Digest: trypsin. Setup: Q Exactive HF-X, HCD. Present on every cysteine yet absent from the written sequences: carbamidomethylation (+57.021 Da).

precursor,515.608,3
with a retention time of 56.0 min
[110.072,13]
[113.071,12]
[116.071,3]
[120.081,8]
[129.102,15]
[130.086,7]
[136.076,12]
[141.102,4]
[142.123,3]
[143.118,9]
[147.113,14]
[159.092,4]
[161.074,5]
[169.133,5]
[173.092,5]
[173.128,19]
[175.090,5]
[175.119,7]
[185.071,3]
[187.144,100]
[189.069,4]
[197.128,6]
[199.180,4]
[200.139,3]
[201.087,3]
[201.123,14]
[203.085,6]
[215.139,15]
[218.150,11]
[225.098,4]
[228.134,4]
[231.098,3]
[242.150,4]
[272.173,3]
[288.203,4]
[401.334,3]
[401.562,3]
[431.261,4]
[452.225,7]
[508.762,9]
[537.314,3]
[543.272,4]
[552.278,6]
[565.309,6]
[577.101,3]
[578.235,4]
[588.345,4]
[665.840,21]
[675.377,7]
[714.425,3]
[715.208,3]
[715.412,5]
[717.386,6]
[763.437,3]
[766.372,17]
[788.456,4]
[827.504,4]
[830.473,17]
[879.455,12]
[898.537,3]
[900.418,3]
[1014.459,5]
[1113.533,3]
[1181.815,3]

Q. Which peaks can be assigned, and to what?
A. 110.072: immonium H, 129.102: y1-H2O+, 130.086: y1-NH3+, 136.076: immonium Y, 147.113: y1+, 187.144: a2+, 197.128: b2-H2O+, 200.139: y2-H2O+, 201.123: y2-NH3+, 215.139: b2+, 218.150: y2+, 225.098: internal SH, 228.134: internal LN, 431.261: y4+, 452.225: internal LNSH, 508.762: y9++, 543.272: y10-H2O++, 552.278: y10++, 665.840: y12++, 766.372: y7+, 879.455: y8+

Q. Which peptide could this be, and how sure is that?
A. TILNSHLGYDNVAK (confidence 0.99)